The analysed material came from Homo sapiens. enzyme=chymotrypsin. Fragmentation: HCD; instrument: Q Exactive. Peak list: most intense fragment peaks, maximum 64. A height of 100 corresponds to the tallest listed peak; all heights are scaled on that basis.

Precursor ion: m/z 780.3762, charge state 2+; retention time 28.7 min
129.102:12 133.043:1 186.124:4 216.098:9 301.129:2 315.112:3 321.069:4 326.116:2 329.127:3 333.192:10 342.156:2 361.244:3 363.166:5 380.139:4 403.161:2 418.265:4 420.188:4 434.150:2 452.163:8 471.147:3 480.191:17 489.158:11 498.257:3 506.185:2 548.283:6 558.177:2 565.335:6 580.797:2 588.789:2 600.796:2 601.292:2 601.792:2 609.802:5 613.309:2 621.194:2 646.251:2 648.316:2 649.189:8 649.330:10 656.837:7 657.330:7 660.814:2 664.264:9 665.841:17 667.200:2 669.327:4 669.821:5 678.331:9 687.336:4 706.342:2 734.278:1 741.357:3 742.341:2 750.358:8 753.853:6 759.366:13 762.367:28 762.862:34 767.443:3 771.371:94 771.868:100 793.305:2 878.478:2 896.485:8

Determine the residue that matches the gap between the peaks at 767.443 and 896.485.
The match is glutamate (E): gap 129.042, residue mass 129.043.

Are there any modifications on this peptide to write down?
None to report.

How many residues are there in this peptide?
The peptide is 11 residues long.

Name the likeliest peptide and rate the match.
NDRYDEIRRHW - 0.99

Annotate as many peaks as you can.
342.156,y2
498.257,y3
600.796,b9-H2O++
601.292,b9-NH3++
601.792,b9-NH3++ M+1
609.802,b9++
656.837,y9-H2O++
657.330,y9-NH3++
664.264,b5
665.841,y9++
669.327,b10-H2O++
669.821,b10-NH3++
678.331,b10++
767.443,y5
771.371,prec-H2O++
771.868,prec-NH3++
793.305,b6
878.478,y6-H2O
896.485,y6

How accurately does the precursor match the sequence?
Theoretical m/z = 780.3767, thus error = -0.7 ppm.

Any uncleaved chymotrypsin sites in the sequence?
1 missed, following Y4.

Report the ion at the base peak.
It is prec-NH3++ at m/z 771.868: the whole peptide after loss of ammonia.